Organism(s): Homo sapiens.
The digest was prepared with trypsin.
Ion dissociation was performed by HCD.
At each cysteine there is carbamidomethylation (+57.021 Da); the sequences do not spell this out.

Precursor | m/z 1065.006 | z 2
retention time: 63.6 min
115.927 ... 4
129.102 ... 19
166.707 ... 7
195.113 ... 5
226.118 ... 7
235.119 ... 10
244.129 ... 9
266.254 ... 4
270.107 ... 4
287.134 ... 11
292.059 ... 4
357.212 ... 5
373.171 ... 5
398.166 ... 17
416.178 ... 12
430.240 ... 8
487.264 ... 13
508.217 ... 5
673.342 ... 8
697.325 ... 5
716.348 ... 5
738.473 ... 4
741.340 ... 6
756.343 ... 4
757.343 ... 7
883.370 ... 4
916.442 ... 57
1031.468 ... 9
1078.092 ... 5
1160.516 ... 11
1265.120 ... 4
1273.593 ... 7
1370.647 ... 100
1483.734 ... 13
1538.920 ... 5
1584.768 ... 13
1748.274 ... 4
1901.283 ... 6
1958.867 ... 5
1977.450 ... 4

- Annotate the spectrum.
  y4+ = 430.240, y5+ +G = 487.264, y6+ +W = 673.342, y8+ +GW = 916.442, y9+ +D = 1031.468, y10+ +E = 1160.516, y11+ +L = 1273.593, y12+ +P = 1370.647, y13+ +L = 1483.734, y14+ +T = 1584.768, b2+ +[Carbamyl]-DK = 287.134, b3+ +E = 416.178, b2-NH3+ = 270.107, b3-H2O+ = 398.166, b6-H2O+ = 741.340

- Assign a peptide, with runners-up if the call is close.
  [Carbamyl]-DKEETLPLEDGWWGPGTR
Reliability: 99%
Other contenders: n/a